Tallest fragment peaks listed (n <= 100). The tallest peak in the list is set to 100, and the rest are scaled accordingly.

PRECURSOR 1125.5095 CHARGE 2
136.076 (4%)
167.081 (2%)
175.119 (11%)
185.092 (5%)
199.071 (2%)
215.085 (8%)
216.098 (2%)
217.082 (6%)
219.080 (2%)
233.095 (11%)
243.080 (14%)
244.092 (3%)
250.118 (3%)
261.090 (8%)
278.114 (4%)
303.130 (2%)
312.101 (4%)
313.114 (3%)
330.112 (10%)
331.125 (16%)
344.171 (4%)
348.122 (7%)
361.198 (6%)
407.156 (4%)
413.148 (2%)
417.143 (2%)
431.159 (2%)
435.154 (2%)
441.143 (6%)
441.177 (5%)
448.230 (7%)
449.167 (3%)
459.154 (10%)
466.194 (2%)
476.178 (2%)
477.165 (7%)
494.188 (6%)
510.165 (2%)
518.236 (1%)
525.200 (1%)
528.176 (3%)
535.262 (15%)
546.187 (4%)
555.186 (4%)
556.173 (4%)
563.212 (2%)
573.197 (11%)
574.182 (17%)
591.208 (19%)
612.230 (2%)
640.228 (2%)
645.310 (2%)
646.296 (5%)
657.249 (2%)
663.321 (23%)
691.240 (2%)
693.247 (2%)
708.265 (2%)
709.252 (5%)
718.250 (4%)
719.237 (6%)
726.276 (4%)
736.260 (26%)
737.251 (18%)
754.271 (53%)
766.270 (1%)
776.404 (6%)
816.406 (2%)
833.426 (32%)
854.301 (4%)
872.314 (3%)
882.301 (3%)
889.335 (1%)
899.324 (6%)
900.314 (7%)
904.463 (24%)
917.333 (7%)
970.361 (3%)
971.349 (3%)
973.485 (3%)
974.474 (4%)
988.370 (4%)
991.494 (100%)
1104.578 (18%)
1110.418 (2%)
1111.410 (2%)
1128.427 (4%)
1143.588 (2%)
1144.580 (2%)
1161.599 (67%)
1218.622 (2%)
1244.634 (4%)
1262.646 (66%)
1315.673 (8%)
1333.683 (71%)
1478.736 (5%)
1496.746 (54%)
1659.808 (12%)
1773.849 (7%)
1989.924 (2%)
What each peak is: 175.119 is y1 +R, 361.198 is y2 +W, 448.230 is y3 +S, 535.262 is y4 +S, 663.321 is y5 +Q, 776.404 is y6 +I, 833.426 is y7 +G, 904.463 is y8 +A, 991.494 is y9 +S, 1104.578 is y10 +L, 1161.599 is y11 +G, 1262.646 is y12 +T, 1333.683 is y13 +A, 1496.746 is y14 +Y, 1659.808 is y15 +Y, 1773.849 is y16 +N, 1989.924 is y18 +SE, 261.090 is b2 +[+26.0157]-SM[+15.9949], 348.122 is b3 +S, 477.165 is b4 +E, 591.208 is b5 +N, 754.271 is b6 +Y, 917.333 is b7 +Y, 988.370 is b8 +A, 344.171 is y2-NH3, 518.236 is y4-NH3, 645.310 is y5-H2O, 646.296 is y5-NH3, 816.406 is y7-NH3, 973.485 is y9-H2O, 974.474 is y9-NH3, 1143.588 is y11-H2O, 1144.580 is y11-NH3, 1244.634 is y12-H2O, 1315.673 is y13-H2O, 1478.736 is y14-H2O, 243.080 is b2-H2O, 330.112 is b3-H2O, 459.154 is b4-H2O, 573.197 is b5-H2O, 574.182 is b5-NH3, 736.260 is b6-H2O, 737.251 is b6-NH3, 899.324 is b7-H2O, 900.314 is b7-NH3, 970.361 is b8-H2O, 971.349 is b8-NH3, 1128.427 is b10-H2O, 233.095 is a2, 449.167 is a4, 563.212 is a5, 726.276 is a6, 889.335 is a7, 199.071 is int(SE-H2O), 216.098 is int(QS), 217.082 is int(SE), 244.092 is int(EN), 250.118 is int(NY-CO), 278.114 is int(NY), 303.130 is int(QSS), 313.114 is int(SEN-H2O), 331.125 is int(SEN), 407.156 is int(ENY), 441.177 is int(NYY), 494.188 is int(SENY), 136.076 is immonium Y
Call: [+26.0157]-SM[+15.9949]SENYYATGLSAGIQSSWR
Confidence: 45%
Not ruled out: [+26.0157]-SM[+15.9949]SENYYATGISAGIQSSWR 45%; anything else 10%
Leucine and isoleucine cannot be told apart here.
Observed mass: 2249.004 Da

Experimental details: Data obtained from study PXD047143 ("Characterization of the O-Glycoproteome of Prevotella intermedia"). The biological source of the sample is Prevotella intermedia ATCC 25611 = DSM 20706. Sample conditions: strain: ATCC 25611. The peptides come from proteins digested with trypsin. Spectrometer: Orbitrap Fusion Lumos.